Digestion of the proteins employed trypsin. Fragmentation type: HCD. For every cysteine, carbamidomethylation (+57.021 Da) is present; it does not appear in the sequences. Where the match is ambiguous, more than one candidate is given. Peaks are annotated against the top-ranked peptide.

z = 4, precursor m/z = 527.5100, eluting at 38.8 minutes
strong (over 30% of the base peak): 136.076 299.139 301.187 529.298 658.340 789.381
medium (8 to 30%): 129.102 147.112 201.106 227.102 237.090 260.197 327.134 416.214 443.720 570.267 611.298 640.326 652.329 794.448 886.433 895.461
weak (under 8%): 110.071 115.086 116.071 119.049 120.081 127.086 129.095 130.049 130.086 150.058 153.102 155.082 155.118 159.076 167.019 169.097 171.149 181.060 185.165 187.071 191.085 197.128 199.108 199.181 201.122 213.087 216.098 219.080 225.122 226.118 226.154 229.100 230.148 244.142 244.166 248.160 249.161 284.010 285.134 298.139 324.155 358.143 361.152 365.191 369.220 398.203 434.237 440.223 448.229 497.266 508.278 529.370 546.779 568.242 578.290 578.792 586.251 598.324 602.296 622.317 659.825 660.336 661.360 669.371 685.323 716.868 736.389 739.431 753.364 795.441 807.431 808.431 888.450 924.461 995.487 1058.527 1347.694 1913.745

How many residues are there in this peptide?
Its length is 18 residues.

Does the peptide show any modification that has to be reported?
None to report.

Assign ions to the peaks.
147.112 → y(1)
244.166 → y(2)
301.187 → y(3)
416.214 → y(4)
529.298 → y(5)
658.340 → y(6)
789.381 → y(7)
886.433 → y(8)
443.720 → y(8)^2+
327.134 → b(2)
570.267 → b(4)
924.461 → b(7)
995.487 → b(8)
546.779 → b(9)^2+
611.298 → b(10)^2+
659.825 → b(11)^2+
440.223 → b(11)^3+
129.102 → y(1)-H2O
130.086 → y(1)-NH3
226.154 → y(2)-H2O
398.203 → y(4)-H2O
640.326 → y(6)-H2O
602.296 → b(10)-H2O^2+
299.139 → a(2)
127.086 → internal-GP-CO
155.082 → internal-GP
169.097 → internal-AP
199.108 → internal-PE-CO
201.106 → internal-PM-CO
227.102 → internal-PE
229.100 → internal-PM
244.142 → internal-SR
298.139 → internal-EAP
324.155 → internal-PEP
358.143 → internal-EPM
586.251 → internal-PMELD
652.329 → internal-PKEAPE
136.076 → immonium Y

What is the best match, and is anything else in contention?
YYSRPKEAPEPMELDGPK
P(correct): 0.99
Competing matches: none in contention

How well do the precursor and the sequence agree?
The deviation from the calculated m/z of 527.5096 is +0.8 ppm.

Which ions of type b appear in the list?
b2, b4, b7, b8, b9, b10 and b11.

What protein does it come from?
Signal transducer and activator of transcription 1-alpha/beta (STAT1, P42224), residues 680 to 697.